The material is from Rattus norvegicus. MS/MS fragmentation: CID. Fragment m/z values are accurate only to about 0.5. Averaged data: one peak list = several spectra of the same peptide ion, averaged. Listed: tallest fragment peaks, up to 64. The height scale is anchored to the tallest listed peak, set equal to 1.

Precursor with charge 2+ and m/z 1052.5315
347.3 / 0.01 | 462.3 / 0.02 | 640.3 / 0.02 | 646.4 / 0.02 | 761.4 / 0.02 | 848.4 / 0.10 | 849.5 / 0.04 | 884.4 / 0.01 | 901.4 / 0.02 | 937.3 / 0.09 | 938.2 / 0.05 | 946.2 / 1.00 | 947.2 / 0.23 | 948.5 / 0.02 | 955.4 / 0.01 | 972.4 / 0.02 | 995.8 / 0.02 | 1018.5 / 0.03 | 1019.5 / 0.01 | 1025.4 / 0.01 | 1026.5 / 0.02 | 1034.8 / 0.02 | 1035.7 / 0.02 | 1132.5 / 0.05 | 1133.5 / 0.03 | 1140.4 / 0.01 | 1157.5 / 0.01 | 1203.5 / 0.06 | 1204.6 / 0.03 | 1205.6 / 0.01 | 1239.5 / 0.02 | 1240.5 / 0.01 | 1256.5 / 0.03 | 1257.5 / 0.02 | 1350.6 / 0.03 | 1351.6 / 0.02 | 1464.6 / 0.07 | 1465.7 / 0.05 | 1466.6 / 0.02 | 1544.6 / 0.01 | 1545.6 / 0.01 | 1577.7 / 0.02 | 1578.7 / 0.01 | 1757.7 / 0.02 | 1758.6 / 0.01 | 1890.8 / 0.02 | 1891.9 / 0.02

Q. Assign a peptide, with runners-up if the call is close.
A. NVPTDINFANAVSDALDSLK
Estimated confidence: 0.99

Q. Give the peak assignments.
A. 640.3 [b_6], 646.4 [y_6], 848.4 [y_8], 849.5 [y_8 isotope], 901.4 [b_8], 937.3 [y_18-H2O^2 or y_18-NH3^2], 946.2 [y_18^2], 955.4 [b_9-NH3], 972.4 [b_9], 1018.5 [y_10], 1019.5 [y_10 isotope], 1132.5 [y_11], 1133.5 [y_11 isotope], 1157.5 [b_11], 1203.5 [y_12], 1204.6 [y_12 isotope], 1239.5 [b_12-NH3], 1240.5 [b_12-NH3 isotope], 1256.5 [b_12], 1257.5 [b_12 isotope], 1350.6 [y_13], 1351.6 [y_13 isotope], 1464.6 [y_14], 1465.7 [y_14 isotope]

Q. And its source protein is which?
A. Glycerophosphocholine cholinephosphodiesterase ENPP6 (Enpp6, B0BND0), residues 159 to 178.

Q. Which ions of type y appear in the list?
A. y6, y8, y10, y11, y12, y13, y14 and y18.